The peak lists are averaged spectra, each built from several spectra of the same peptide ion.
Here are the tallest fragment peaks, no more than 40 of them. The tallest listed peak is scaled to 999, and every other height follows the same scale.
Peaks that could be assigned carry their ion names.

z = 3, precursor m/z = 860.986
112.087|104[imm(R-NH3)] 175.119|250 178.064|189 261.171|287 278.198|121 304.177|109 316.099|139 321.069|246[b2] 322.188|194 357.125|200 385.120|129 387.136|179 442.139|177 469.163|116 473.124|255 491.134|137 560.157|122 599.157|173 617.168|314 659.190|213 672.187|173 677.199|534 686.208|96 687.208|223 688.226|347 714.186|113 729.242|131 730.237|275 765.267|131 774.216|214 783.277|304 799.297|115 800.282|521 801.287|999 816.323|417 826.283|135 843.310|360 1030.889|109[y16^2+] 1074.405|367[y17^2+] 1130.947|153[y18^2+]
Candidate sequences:
1. C(cam)C(cam)ISSC(cam)C(cam)RPSC(cam)C(cam)VSSC(cam)C(cam)RPQ, 0.60

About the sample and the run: The biological material was derived from Homo sapiens. Fragmentation used: HCD.